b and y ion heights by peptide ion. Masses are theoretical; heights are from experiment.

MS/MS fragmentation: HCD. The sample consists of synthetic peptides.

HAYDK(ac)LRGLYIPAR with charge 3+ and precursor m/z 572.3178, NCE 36
m/z: 175.119 | I: 15 | id: y(1)+
m/z: 209.103 | I: 26 | id: b(2)+
m/z: 343.209 | I: 10 | id: y(3)+
m/z: 372.167 | I: 1 | id: b(3)+
m/z: 456.293 | I: 3 | id: y(4)+
m/z: 487.194 | I: 2 | id: b(4)+
m/z: 529.827 | I: 2 | id: y(9)++
m/z: 548.799 | I: 3 | id: b(9)++
m/z: 614.880 | I: 27 | id: y(10)++
m/z: 619.356 | I: 5 | id: y(5)+
m/z: 630.330 | I: 7 | id: b(10)++
m/z: 657.299 | I: 2 | id: b(5)+
m/z: 672.393 | I: 10 | id: y(11)++
m/z: 686.872 | I: 2 | id: b(11)++
m/z: 732.440 | I: 2 | id: y(6)+
m/z: 753.925 | I: 65 | id: y(12)++
m/z: 789.444 | I: 100 | id: y(13)++

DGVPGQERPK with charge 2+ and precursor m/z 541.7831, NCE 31
m/z: 173.056 | I: 3 | id: b(2)+
m/z: 272.124 | I: 5 | id: b(3)+
m/z: 400.267 | I: 2 | id: y(3)+
m/z: 406.225 | I: 100 | id: y(7)++
m/z: 455.759 | I: 2 | id: y(8)++
m/z: 484.270 | I: 2 | id: y(9)++
m/z: 529.309 | I: 2 | id: y(4)+
m/z: 657.368 | I: 3 | id: y(5)+
m/z: 714.389 | I: 8 | id: y(6)+
m/z: 811.442 | I: 55 | id: y(7)+

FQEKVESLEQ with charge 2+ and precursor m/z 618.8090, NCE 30
m/z: 147.076 | I: 100 | id: y(1)+
m/z: 276.134 | I: 18 | id: b(2)+
m/z: 389.203 | I: 2 | id: y(3)+
m/z: 405.177 | I: 9 | id: b(3)+
m/z: 424.711 | I: 3 | id: b(7)++
m/z: 476.235 | I: 3 | id: y(4)+
m/z: 481.245 | I: 2 | id: y(8)++
m/z: 533.272 | I: 5 | id: b(4)+
m/z: 545.275 | I: 1 | id: y(9)++
m/z: 545.774 | I: 3 | id: b(9)++
m/z: 605.278 | I: 1 | id: y(5)+
m/z: 632.340 | I: 11 | id: b(5)+
m/z: 761.383 | I: 11 | id: b(6)+
m/z: 832.441 | I: 6 | id: y(7)+
m/z: 848.415 | I: 11 | id: b(7)+
m/z: 961.484 | I: 28 | id: y(8)+
m/z: 1089.542 | I: 2 | id: y(9)+
m/z: 1090.542 | I: 12 | id: b(9)+

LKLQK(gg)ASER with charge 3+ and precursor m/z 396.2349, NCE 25
m/z: 175.119 | I: 10 | id: y(1)+
m/z: 196.100 | I: 1 | id: y(3)++
m/z: 242.186 | I: 16 | id: b(2)+
m/z: 304.162 | I: 6 | id: y(2)+
m/z: 352.688 | I: 35 | id: y(5)++
m/z: 355.270 | I: 6 | id: b(3)+
m/z: 363.237 | I: 9 | id: b(5)++
m/z: 391.194 | I: 65 | id: y(3)+
m/z: 398.756 | I: 1 | id: b(6)++
m/z: 416.717 | I: 7 | id: y(6)++
m/z: 462.231 | I: 76 | id: y(4)+
m/z: 473.259 | I: 35 | id: y(7)++
m/z: 483.329 | I: 8 | id: b(4)+
m/z: 537.307 | I: 100 | id: y(8)++
m/z: 704.369 | I: 19 | id: y(5)+
m/z: 725.467 | I: 2 | id: b(5)+
m/z: 832.427 | I: 6 | id: y(6)+
m/z: 945.511 | I: 4 | id: y(7)+

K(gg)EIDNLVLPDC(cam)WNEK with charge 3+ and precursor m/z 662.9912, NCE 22
m/z: 147.113 | I: 1 | id: y(1)+
m/z: 414.217 | I: 12 | id: b(6)++
m/z: 463.751 | I: 26 | id: b(7)++
m/z: 474.698 | I: 63 | id: y(7)++
m/z: 520.293 | I: 7 | id: b(8)++
m/z: 531.240 | I: 30 | id: y(8)++
m/z: 576.278 | I: 1 | id: y(4)+
m/z: 714.342 | I: 11 | id: b(5)+
m/z: 736.308 | I: 3 | id: y(5)+
m/z: 827.426 | I: 51 | id: b(6)+
m/z: 851.335 | I: 3 | id: y(6)+
m/z: 926.494 | I: 54 | id: b(7)+
m/z: 948.388 | I: 100 | id: y(7)+
m/z: 1039.578 | I: 19 | id: b(8)+
m/z: 1061.472 | I: 31 | id: y(8)+
m/z: 1160.541 | I: 3 | id: y(9)+

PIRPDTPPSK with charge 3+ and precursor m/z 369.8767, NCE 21
m/z: 147.113 | I: 18 | id: y(1)+
m/z: 211.144 | I: 3 | id: b(2)+
m/z: 214.629 | I: 13 | id: y(4)++
m/z: 234.145 | I: 6 | id: y(2)+
m/z: 290.166 | I: 38 | id: b(5)++
m/z: 331.198 | I: 13 | id: y(3)+
m/z: 340.690 | I: 19 | id: b(6)++
m/z: 367.245 | I: 2 | id: b(3)+
m/z: 371.193 | I: 2 | id: y(7)++
m/z: 389.216 | I: 24 | id: b(7)++
m/z: 428.250 | I: 25 | id: y(4)+
m/z: 437.743 | I: 11 | id: b(8)++
m/z: 449.243 | I: 34 | id: y(8)++
m/z: 481.259 | I: 15 | id: b(9)++
m/z: 505.785 | I: 100 | id: y(9)++
m/z: 529.298 | I: 15 | id: y(5)+
m/z: 579.325 | I: 8 | id: b(5)+
m/z: 680.373 | I: 31 | id: b(6)+
m/z: 741.378 | I: 2 | id: y(7)+

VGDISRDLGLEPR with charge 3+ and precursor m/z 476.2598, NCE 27
m/z: 157.097 | I: 5 | id: b(2)+
m/z: 272.124 | I: 4 | id: b(3)+
m/z: 272.172 | I: 13 | id: y(2)+
m/z: 401.214 | I: 2 | id: y(3)+
m/z: 514.298 | I: 1 | id: y(4)+
m/z: 521.786 | I: 12 | id: y(9)++
m/z: 571.320 | I: 5 | id: y(5)+
m/z: 578.328 | I: 15 | id: y(10)++
m/z: 635.841 | I: 32 | id: y(11)++
m/z: 664.352 | I: 100 | id: y(12)++
m/z: 684.404 | I: 1 | id: y(6)+
m/z: 743.368 | I: 1 | id: b(7)+

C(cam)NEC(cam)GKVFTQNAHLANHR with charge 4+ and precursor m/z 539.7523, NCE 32
m/z: 175.119 | I: 45 | id: y(1)+
m/z: 275.081 | I: 20 | id: b(2)+
m/z: 312.178 | I: 7 | id: y(2)+
m/z: 374.204 | I: 27 | id: y(6)++
m/z: 375.139 | I: 4 | id: b(6)++
m/z: 404.123 | I: 20 | id: b(3)+
m/z: 409.723 | I: 4 | id: y(7)++
m/z: 426.221 | I: 15 | id: y(3)+
m/z: 466.744 | I: 12 | id: y(8)++
m/z: 497.258 | I: 58 | id: y(4)+
m/z: 530.773 | I: 38 | id: y(9)++
m/z: 531.618 | I: 9 | id: y(14)+++
m/z: 581.297 | I: 70 | id: y(10)++
m/z: 584.962 | I: 35 | id: y(15)+++
m/z: 610.342 | I: 58 | id: y(5)+
m/z: 627.976 | I: 34 | id: y(16)+++
m/z: 654.831 | I: 100 | id: y(11)++
m/z: 665.990 | I: 36 | id: y(17)+++
m/z: 704.366 | I: 55 | id: y(12)++
m/z: 747.401 | I: 32 | id: y(6)+
m/z: 749.271 | I: 5 | id: b(6)+
m/z: 796.924 | I: 12 | id: y(14)++
m/z: 818.438 | I: 12 | id: y(7)+
m/z: 932.481 | I: 11 | id: y(8)+

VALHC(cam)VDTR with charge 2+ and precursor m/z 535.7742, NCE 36
m/z: 171.113 | I: 14 | id: b(2)+
m/z: 175.119 | I: 10 | id: y(1)+
m/z: 276.167 | I: 100 | id: y(2)+
m/z: 391.194 | I: 4 | id: y(3)+
m/z: 394.179 | I: 38 | id: y(6)++
m/z: 421.256 | I: 5 | id: b(4)+
m/z: 450.721 | I: 5 | id: y(7)++
m/z: 486.240 | I: 4 | id: y(8)++
m/z: 490.262 | I: 8 | id: y(4)+
m/z: 581.286 | I: 3 | id: b(5)+
m/z: 650.293 | I: 53 | id: y(5)+
m/z: 787.352 | I: 29 | id: y(6)+
m/z: 795.382 | I: 5 | id: b(7)+
m/z: 900.436 | I: 11 | id: y(7)+
m/z: 971.473 | I: 4 | id: y(8)+

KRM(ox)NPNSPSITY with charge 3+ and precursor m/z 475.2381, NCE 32
m/z: 182.081 | I: 100 | id: y(1)+
m/z: 283.129 | I: 34 | id: y(2)+
m/z: 379.192 | I: 3 | id: b(6)++
m/z: 422.708 | I: 14 | id: b(7)++
m/z: 432.239 | I: 1 | id: b(3)+
m/z: 471.235 | I: 8 | id: b(8)++
m/z: 483.245 | I: 4 | id: y(4)+
m/z: 514.751 | I: 61 | id: b(9)++
m/z: 546.282 | I: 7 | id: b(4)+
m/z: 571.293 | I: 26 | id: b(10)++
m/z: 621.817 | I: 8 | id: b(11)++
m/z: 757.377 | I: 6 | id: b(6)+
m/z: 844.409 | I: 7 | id: b(7)+
m/z: 1028.494 | I: 5 | id: b(9)+

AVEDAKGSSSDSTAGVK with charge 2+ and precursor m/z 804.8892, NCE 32
m/z: 147.113 | I: 13 | id: y(1)+
m/z: 171.113 | I: 19 | id: b(2)+
m/z: 246.181 | I: 5 | id: y(2)+
m/z: 300.155 | I: 6 | id: b(3)+
m/z: 303.203 | I: 12 | id: y(3)+
m/z: 374.240 | I: 7 | id: y(4)+
m/z: 415.182 | I: 20 | id: b(4)+
m/z: 475.287 | I: 3 | id: y(5)+
m/z: 486.219 | I: 23 | id: b(5)+
m/z: 562.320 | I: 20 | id: y(6)+
m/z: 597.802 | I: 26 | id: y(13)++
m/z: 614.314 | I: 5 | id: b(6)+
m/z: 655.315 | I: 24 | id: y(14)++
m/z: 671.336 | I: 6 | id: b(7)+
m/z: 677.346 | I: 3 | id: y(7)+
m/z: 682.302 | I: 4 | id: b(15)++
m/z: 719.836 | I: 37 | id: y(15)++
m/z: 758.368 | I: 6 | id: b(8)+
m/z: 764.378 | I: 9 | id: y(8)+
m/z: 769.371 | I: 7 | id: y(16)++
m/z: 851.411 | I: 14 | id: y(9)+
m/z: 938.443 | I: 17 | id: y(10)+
m/z: 995.464 | I: 100 | id: y(11)+
m/z: 1047.459 | I: 8 | id: b(11)+
m/z: 1123.559 | I: 26 | id: y(12)+
m/z: 1194.596 | I: 11 | id: y(13)+
m/z: 1309.623 | I: 8 | id: y(14)+
m/z: 1363.597 | I: 5 | id: b(15)+
m/z: 1438.666 | I: 4 | id: y(15)+
m/z: 1462.666 | I: 4 | id: b(16)+